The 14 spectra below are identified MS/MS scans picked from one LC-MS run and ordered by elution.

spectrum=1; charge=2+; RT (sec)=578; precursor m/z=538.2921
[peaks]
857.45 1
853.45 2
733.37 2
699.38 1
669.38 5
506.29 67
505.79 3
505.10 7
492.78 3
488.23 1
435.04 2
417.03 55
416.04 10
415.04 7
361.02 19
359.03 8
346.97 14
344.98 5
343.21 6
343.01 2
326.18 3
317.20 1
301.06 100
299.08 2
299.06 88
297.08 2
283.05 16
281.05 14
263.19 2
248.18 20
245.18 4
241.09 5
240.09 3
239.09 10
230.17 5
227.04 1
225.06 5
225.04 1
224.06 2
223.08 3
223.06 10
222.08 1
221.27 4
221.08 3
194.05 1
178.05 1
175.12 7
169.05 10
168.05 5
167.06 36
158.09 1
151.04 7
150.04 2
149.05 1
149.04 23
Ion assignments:
y1: 175.12
y3: 343.21
y7: 699.38
b5: 733.37
y1-NH3: 158.09
y3-NH3: 326.18
b5-CH4SO: 669.38
precursor-CH4SO 2+: 506.29
tag ion: 230.17
Best match: (tmt)-M(ox)AGVEPAR
Conf.: strong

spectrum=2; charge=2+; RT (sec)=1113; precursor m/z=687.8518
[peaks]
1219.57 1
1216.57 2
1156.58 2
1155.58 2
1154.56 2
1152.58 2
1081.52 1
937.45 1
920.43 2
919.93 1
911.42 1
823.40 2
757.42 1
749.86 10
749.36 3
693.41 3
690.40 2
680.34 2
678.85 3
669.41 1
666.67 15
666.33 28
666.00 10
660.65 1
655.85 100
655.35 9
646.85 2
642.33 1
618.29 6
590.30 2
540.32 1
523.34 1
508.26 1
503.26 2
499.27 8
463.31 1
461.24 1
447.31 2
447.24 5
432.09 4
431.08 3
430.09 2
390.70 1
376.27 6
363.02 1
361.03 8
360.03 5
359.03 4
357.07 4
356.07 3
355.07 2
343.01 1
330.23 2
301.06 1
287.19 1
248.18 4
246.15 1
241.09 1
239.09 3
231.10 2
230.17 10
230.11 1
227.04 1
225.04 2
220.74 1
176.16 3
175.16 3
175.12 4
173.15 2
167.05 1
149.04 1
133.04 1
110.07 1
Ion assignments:
y1: 376.27
y2: 523.34
y4: 757.42
b1: 287.19
b3: 503.26
b4: 618.29
y4-CH4SO: 693.41
a4: 590.30
precursor-CH4SO 2+: 655.85
precursor-H2O 2+: 678.85
tag ion: 230.17
Best match: (tmt)-GSEDM(ox)SFK(tmt)
Conf.: strong

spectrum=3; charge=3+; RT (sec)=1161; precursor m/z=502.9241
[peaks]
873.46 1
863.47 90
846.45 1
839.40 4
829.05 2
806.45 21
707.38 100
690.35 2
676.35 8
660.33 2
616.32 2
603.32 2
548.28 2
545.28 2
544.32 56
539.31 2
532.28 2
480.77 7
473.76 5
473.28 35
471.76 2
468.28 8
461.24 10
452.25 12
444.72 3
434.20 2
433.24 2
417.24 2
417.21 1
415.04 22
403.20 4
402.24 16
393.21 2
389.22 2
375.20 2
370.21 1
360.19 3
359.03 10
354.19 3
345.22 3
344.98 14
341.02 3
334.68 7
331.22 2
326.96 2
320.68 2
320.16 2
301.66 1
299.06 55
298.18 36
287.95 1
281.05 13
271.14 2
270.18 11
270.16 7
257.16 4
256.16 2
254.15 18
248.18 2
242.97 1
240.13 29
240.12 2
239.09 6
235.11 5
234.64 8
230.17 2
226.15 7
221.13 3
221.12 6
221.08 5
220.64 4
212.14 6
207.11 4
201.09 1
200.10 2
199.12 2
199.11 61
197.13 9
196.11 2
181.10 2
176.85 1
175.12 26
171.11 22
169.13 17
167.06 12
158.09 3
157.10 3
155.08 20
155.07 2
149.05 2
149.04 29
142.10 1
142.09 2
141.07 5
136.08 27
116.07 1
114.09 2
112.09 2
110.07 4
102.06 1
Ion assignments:
y1: 175.12
y3: 417.24
y4: 548.28
y6: 676.35
y7: 839.40
b1: 331.22
b2: 468.28
b2 2+: 234.64
b3: 539.31
b3 2+: 270.16
b4 2+: 334.68
b6 2+: 444.72
y1-NH3: 158.09
imm(E): 102.06
imm(H): 110.07
imm(R-NH3): 112.09
imm(Y): 136.08
tag ion: 230.17
Best match: (tmt)-THAEYGAMLER
Conf.: strong

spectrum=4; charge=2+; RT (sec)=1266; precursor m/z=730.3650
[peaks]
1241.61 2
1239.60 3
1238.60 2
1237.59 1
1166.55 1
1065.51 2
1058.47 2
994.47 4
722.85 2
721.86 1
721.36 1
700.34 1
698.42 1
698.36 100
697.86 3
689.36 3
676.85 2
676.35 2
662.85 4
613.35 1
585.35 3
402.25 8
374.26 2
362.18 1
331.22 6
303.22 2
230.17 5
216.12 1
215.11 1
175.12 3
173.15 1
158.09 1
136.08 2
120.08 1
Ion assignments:
y1: 175.12
y6: 700.34
y9: 1058.47
b1: 331.22
b2: 402.25
b4: 613.35
y1-NH3: 158.09
y2-NH3: 215.11
y3-NH3: 362.18
y9-CH4SO: 994.47
y10-CH4SO: 1065.51
a1: 303.22
a2: 374.26
a4: 585.35
precursor-CH4SO 2+: 698.36
precursor-H2O 2+: 721.36
imm(F): 120.08
imm(Y): 136.08
tag ion: 230.17
precursor-H2O 2+ M+1: 721.86
Best match: (tmt)-TAPNM(ox)GTYFGR
Conf.: very strong

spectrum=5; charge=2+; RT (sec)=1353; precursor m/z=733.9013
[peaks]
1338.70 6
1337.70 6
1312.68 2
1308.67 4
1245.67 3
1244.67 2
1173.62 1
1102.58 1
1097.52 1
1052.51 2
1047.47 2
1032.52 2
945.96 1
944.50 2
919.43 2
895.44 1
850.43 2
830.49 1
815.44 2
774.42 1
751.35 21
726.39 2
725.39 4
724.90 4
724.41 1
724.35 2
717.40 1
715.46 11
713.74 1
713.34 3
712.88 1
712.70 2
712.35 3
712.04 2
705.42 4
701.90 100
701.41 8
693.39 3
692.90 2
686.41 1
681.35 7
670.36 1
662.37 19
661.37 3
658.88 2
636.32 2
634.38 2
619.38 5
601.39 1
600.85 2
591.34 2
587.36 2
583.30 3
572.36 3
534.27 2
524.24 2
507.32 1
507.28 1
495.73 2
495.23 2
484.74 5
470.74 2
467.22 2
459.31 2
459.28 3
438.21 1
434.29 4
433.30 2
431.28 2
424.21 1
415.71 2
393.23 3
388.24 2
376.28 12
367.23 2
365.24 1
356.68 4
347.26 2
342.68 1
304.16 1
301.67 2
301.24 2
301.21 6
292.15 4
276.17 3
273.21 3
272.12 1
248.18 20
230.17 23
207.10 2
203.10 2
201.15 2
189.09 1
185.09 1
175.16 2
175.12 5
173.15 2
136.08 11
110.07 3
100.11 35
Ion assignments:
y1: 376.28
y5: 895.44
b1: 301.21
b2: 388.24
b3: 459.28
b4: 572.36
b5: 686.41
b6: 815.44
y2-CH4SO: 459.31
a1: 273.21
a3: 431.28
precursor-CH4SO 2+: 701.90
tag ion: 230.17
Best match: (tmt)-ASAINEEM(ox)K(tmt)
Conf.: strong

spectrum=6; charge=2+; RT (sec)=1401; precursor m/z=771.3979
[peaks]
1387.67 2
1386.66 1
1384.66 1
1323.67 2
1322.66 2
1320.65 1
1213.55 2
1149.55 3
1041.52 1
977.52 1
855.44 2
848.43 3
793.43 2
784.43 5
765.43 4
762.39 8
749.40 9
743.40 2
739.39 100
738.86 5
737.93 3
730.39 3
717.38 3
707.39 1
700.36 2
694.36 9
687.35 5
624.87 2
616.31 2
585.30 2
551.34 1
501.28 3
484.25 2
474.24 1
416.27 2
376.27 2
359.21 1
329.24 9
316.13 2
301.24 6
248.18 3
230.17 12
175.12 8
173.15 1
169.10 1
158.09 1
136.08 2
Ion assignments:
y1: 175.12
y5: 501.28
y8: 848.43
y11: 1213.55
b1: 329.24
b2: 416.27
b4: 694.36
b5: 793.43
b7: 1041.52
y1-NH3: 158.09
y5-NH3: 484.25
y6-NH3: 585.30
y8-CH4SO: 784.43
y11-CH4SO: 1149.55
b7-CH4SO: 977.52
a1: 301.24
a3: 551.34
a5: 765.43
precursor-CH4SO 2+: 739.39
precursor-H2O 2+: 762.39
imm(Y): 136.08
tag ion: 230.17
Best match: (tmt)-VSYDVM(ox)TPSAAR
Conf.: very strong

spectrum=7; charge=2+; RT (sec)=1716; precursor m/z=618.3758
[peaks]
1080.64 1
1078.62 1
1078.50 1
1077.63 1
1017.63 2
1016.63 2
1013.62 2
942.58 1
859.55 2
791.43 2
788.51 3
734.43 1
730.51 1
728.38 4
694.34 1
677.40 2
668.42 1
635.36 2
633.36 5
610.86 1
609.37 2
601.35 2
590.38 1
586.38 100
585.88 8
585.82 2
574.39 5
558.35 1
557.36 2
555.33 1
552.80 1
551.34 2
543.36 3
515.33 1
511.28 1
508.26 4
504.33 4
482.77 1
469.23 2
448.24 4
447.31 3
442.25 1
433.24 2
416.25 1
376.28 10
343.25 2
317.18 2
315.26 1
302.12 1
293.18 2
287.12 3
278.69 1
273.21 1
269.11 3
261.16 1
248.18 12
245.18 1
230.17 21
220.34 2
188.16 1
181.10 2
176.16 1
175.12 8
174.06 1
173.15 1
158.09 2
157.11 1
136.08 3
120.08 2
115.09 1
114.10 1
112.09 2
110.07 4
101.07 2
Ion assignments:
y1: 376.28
y2: 447.31
y3: 504.33
y5: 730.51
y6: 859.55
b2-CH4SO: 442.25
b3-CH4SO: 555.33
b4-CH4SO: 668.42
precursor-CH4SO 2+: 586.38
precursor-H2O 2+: 609.37
tag ion: 230.17
Best match: (tmt)-M(ox)ELLGAK(tmt)
Conf.: strong

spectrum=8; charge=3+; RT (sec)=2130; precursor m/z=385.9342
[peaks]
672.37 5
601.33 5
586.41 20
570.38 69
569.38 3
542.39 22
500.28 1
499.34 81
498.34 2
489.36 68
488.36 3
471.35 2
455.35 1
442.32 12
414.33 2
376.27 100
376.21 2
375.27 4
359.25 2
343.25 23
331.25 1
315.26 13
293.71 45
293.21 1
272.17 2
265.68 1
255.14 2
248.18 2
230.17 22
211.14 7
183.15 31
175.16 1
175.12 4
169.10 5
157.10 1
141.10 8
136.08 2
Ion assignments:
y1: 376.27
y2: 489.36
y3: 586.41
y3 2+: 293.71
b1: 343.25
b2: 442.32
b3: 499.34
b4: 570.38
y1-NH3: 359.25
a1: 315.26
a2: 414.33
a3: 471.35
a4: 542.39
internal AP-CO: 141.10
internal VG: 157.10
internal AP: 169.10
internal PL-CO: 183.15
internal PL: 211.14
tag ion: 230.17
Best match: (tmt)-IVGAPLK(tmt)
Conf.: very strong

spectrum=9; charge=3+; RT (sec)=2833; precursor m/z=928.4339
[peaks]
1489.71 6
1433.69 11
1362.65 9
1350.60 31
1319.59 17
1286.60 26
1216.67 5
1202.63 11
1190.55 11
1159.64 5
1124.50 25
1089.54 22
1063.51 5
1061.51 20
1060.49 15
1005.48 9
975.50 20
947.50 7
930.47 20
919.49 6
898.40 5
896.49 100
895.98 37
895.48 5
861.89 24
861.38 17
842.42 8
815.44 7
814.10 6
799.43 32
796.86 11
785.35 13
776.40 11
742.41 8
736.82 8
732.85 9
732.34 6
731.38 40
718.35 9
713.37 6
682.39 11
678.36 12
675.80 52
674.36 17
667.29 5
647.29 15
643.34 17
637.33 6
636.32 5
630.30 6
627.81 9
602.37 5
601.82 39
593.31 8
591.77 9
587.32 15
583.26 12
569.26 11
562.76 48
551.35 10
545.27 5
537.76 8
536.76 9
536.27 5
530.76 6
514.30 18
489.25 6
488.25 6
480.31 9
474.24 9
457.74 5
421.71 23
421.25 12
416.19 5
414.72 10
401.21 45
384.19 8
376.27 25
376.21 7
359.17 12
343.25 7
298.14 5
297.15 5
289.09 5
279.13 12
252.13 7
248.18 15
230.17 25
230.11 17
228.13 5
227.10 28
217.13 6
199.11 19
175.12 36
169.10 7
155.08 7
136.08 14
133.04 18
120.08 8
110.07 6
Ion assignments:
y1: 175.12
y3: 421.25
y5: 637.33
y7: 898.40
y9: 1124.50
y9 2+: 562.76
y11: 1350.60
y11 2+: 675.80
b2: 474.24
b3: 587.32
b4: 674.36
b5: 731.38
b7: 975.50
b8: 1089.54
b9: 1202.63
b10: 1362.65
b11: 1433.69
y9-CH4SO 2+: 530.76
y11-CH4SO: 1286.60
y11-NH3 2+: 667.29
b5-H2O: 713.37
a7: 947.50
internal APE: 298.14
internal PFN: 359.17
internal GPFN: 416.19
imm(F): 120.08
imm(C(cam)): 133.04
tag ion: 230.17
Best match: (tmt)-EDLSGPFNLC(cam)APEPENM(ox)TDFVR
Conf.: very strong
Probable co-eluting peptide: (tmt)-IHAMC(cam)YC(cam)QGIEEMMGVEIPER, charge 3, m/z 928.09; its peaks: y3 401.21, b2 480.31, y4 514.30, b3 551.35, y5 643.34, b4 682.39, y6 742.41, y7 799.43, b5 842.42, y8 930.47, b6 1005.48, y9 1061.51, y10 1190.55, y11 1319.59

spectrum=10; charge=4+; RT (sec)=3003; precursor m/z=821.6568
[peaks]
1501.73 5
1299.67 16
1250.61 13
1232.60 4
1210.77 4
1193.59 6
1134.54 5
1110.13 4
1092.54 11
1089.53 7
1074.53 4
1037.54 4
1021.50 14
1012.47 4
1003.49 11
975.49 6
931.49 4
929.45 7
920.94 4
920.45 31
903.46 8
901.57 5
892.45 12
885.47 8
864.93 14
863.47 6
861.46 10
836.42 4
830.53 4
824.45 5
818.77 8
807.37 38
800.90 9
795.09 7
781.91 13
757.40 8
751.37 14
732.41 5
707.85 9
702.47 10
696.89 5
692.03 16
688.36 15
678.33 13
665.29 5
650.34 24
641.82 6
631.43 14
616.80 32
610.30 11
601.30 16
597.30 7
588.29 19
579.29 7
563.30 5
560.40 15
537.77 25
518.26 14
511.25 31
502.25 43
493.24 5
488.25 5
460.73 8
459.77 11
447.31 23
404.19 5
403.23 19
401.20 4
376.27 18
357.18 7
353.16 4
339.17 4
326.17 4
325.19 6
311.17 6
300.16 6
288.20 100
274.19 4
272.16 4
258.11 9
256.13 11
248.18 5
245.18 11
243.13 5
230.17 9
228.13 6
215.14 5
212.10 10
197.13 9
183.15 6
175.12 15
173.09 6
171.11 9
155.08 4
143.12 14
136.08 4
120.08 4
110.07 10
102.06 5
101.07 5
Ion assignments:
y1: 175.12
y2: 288.20
y3: 403.23
b3: 563.30
b4: 678.33
b5: 807.37
b6: 920.45
b7: 1021.50
b8: 1092.54
b9: 1193.59
b10: 1250.61
y10-H2O: 1134.54
b7-H2O: 1003.49
b8-H2O: 1074.53
b10-H2O: 1232.60
a4: 650.34
internal GAV: 228.13
internal EGA: 258.11
internal TGI: 272.16
internal GIE: 300.16
internal PIN: 325.19
internal DPI: 326.17
internal GIEG: 357.18
internal TGIE: 401.20
imm(E): 102.06
imm(F): 120.08
tag ion: 230.17
Best match: (tmt)-GFEDELTATGIEGAVSDPINM(ox)GFVANDIR
Conf.: strong
Probable co-eluting peptide: (tmt)-DK(tmt)TDFVEVAFNHPDPVIAQAALAK(tmt), charge 4, m/z 821.72; its peaks: y1 376.27, y2 447.31, y3 560.40, y4 631.43, y5 702.47, y6 830.53, y7 901.57, y10 1210.77

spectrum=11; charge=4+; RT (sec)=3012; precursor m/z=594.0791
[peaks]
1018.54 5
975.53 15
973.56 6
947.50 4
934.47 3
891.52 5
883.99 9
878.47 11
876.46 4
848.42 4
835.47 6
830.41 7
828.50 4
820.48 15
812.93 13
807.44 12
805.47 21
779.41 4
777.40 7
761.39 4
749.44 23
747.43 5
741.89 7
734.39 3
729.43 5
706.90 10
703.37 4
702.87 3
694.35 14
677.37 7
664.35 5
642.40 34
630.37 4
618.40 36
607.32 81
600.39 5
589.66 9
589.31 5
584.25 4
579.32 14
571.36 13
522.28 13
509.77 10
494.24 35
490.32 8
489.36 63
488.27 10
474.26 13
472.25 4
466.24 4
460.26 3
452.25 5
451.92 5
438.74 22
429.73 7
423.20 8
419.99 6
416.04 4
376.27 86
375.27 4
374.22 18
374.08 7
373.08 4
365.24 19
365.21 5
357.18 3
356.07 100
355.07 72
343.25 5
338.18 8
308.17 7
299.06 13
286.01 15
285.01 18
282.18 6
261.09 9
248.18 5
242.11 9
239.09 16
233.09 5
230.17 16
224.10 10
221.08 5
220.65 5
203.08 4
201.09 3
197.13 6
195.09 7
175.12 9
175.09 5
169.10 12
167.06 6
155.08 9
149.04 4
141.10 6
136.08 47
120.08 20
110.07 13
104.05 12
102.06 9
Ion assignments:
y1: 376.27
y2: 489.36
y3: 618.40
y4: 749.44
y5: 820.48
y6: 891.52
y16 2+: 975.53
y16 4+: 488.27
b11 2+: 677.37
b12 2+: 741.89
b14 2+: 812.93
y3-H2O: 600.39
internal PGS-H2O: 224.10
internal PGS: 242.11
internal ALP: 282.18
internal GIDA: 357.18
imm(E): 102.06
imm(M): 104.05
imm(H): 110.07
imm(Y): 136.08
tag ion: 230.17
Best match: (tmt)-HGIDALPGSLYEAAMELK(tmt)
Conf.: strong

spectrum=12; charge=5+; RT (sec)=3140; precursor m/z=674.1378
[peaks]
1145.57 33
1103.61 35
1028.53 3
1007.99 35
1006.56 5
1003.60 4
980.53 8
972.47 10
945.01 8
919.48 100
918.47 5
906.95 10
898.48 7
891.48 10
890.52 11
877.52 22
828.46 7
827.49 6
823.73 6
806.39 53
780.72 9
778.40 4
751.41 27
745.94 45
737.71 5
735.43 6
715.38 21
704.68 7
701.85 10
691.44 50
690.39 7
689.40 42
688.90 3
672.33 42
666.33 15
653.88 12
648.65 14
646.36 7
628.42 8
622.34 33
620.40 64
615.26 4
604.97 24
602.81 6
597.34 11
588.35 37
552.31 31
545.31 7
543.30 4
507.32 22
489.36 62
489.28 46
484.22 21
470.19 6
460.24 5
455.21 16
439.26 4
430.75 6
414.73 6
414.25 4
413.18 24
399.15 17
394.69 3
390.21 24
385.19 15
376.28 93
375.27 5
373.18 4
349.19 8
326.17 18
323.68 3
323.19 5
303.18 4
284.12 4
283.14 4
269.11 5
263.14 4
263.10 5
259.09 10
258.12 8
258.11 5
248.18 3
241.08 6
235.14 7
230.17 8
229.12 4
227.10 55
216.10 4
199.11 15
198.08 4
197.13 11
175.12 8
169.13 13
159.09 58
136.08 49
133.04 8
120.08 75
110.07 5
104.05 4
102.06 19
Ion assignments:
y1: 175.12
y2: 303.18
y3: 390.21
y4: 489.28
y5: 588.35
y6: 751.41
y7: 898.48
b5: 827.49
b5 2+: 414.25
b14 2+: 906.95
b14 3+: 604.97
b15 2+: 972.47
b15 3+: 648.65
b16 2+: 1007.99
b16 3+: 672.33
b17 3+: 704.68
b18 3+: 737.71
b19 3+: 780.72
b20 3+: 823.73
y3-NH3: 373.18
internal EAG: 258.11
internal PVE: 326.17
internal PVEE: 455.21
imm(E): 102.06
imm(M): 104.05
imm(H): 110.07
imm(F): 120.08
imm(Y): 136.08
tag ion: 230.17
Best match: (tmt)-LVFTHPFEAGHTMDMAPVEEFYVVSQR
Conf.: very strong
Probable co-eluting peptide: (tmt)-VTDTC(cam)IPEWAMLK(tmt), charge 3, m/z 674.70; its peaks: y1 376.28, y2 489.36, b3 545.31, y3 620.40, b4 646.36, y4 691.44, b5 806.39, y5 877.52, b6 919.48, y6 1006.56, y7 1103.61, b8 1145.57

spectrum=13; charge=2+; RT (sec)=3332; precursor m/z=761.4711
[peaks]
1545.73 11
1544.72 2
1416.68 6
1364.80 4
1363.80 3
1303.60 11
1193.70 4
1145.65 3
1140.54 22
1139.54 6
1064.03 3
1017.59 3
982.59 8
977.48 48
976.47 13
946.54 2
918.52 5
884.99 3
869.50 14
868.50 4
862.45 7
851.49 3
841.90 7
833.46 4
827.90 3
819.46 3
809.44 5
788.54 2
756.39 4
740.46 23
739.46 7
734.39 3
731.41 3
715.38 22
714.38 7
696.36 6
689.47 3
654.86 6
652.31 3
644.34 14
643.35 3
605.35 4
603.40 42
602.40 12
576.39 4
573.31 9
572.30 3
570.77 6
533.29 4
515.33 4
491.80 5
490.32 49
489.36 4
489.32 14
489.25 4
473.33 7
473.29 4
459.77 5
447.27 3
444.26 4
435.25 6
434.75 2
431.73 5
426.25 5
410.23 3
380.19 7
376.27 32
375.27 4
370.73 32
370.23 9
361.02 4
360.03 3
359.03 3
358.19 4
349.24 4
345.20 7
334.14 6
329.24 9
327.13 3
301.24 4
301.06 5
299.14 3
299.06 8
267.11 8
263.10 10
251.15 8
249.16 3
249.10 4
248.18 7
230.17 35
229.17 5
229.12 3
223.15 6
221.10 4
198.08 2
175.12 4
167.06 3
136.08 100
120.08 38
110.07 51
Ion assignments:
y1: 376.27
y2: 489.36
y3: 576.39
y4: 689.47
y5: 788.54
y8: 1193.70
b1: 329.24
b3: 605.35
b4: 734.39
b5: 833.46
b6: 946.54
a1: 301.24
imm(F): 120.08
tag ion: 230.17
Best match: (tmt)-VFEEVLSLK(tmt)
Conf.: strong
Probable co-eluting peptide: (tmt)-DVEAAFDYYLEHLNK(tmt), charge 3, m/z 762.40; its peaks: b2 444.26, y2 490.32, y3 603.40, b4 644.34, b5 715.38, y4 740.46, b6 862.45, y5 869.50, b7 977.48, y6 982.59, b8 1140.54, y7 1145.65, b9 1303.60, b10 1416.68, b11 1545.73

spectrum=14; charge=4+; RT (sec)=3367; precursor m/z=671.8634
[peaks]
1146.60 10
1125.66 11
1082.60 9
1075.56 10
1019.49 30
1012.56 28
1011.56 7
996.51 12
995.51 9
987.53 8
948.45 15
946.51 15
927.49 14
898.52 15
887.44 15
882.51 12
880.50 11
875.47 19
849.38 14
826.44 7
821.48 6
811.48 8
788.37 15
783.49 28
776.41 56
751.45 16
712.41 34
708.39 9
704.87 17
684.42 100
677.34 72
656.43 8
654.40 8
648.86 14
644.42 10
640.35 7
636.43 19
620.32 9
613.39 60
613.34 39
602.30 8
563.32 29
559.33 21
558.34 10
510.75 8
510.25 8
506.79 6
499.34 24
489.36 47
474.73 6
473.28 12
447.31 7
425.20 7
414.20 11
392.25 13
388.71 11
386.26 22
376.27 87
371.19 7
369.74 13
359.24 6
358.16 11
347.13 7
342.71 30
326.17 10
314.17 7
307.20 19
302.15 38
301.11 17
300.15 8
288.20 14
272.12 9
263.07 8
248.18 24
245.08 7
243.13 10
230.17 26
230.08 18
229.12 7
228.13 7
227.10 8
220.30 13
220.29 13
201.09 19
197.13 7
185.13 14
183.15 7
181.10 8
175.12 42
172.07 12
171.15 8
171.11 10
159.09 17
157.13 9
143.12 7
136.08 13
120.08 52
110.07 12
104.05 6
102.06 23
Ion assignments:
y1: 175.12
y2: 288.20
y3: 359.24
y4: 473.28
y5: 620.32
y6: 677.34
y7: 776.41
y7 2+: 388.71
y8: 875.47
y9: 946.51
y10: 1075.56
y11: 1146.60
b2: 386.26
b3: 499.34
b4: 613.39
b5: 684.42
b6: 783.49
b7: 898.52
b8: 1012.56
b9: 1125.66
y5-NH3 2+: 302.15
y6-CH4SO: 613.34
y7-CH4SO: 712.41
y8-CH4SO: 811.48
y9-CH4SO: 882.51
y10-CH4SO: 1011.56
y11-CH4SO: 1082.60
a5: 656.43
internal AEA: 272.12
internal GEI: 300.15
internal NGE: 301.11
internal EIA: 314.17
internal GEIA: 371.19
internal INGE: 414.20
imm(E): 102.06
imm(M): 104.05
tag ion: 230.17
Best match: (tmt)-GVLNAVDNINGEIAEAVVGM(ox)NAIR
Conf.: very strong
Probable co-eluting peptide: (tmt)-LM(ox)EDDVALEDFLK(tmt), charge 3, m/z 671.36; its peaks: y1 376.27, y2 489.36, y3 636.43, y4 751.45, b5 849.38, y5 880.50, b6 948.45, b7 1019.49

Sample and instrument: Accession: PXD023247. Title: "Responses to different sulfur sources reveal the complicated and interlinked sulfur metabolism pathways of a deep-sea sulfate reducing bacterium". The sample originates from Oceanidesulfovibrio marinus. Conditions of this sample: run type: fraction series; strain: CS1; material: cells. The proteins had been digested by trypsin. Acquisition: HCD on Q Exactive Plus.